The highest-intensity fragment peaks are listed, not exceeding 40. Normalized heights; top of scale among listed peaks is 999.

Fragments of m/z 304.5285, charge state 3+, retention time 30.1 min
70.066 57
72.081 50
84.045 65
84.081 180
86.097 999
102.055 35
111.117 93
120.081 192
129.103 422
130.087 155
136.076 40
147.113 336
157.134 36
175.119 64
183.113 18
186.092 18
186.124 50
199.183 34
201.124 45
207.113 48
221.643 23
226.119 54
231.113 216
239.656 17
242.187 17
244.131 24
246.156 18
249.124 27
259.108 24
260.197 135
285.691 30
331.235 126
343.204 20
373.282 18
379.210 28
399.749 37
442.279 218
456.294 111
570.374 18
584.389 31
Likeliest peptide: LLDKPGLR [0.99]
PTMs: none | Monoisotopic mass: 910.5600 Da | Mass error: +4.0 ppm | Bond coverage: 5 of 7 | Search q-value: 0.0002 | Residues the ladder does not order: P5-L7
Explained peaks: immonium P (70.07), immonium K-NH3 (84.08), immonium L/I (86.10), y1 (175.12), a2 (199.18), y4^2+ (221.64), y5^2+ (285.69), y6^2+ (343.20), y7^2+ (399.75), y4 (442.28), y5 (570.37)

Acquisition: The sample derives from Mus musculus. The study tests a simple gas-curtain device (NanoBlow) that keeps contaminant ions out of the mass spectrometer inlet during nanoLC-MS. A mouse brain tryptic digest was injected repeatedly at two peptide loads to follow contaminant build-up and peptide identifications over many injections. Sample details: material: brain tryptic digest; dose: 100 ng peptide injected. Proteins were subjected to digestion with trypsin. Fragmentation was carried out by HCD, with Q Exactive as the instrument.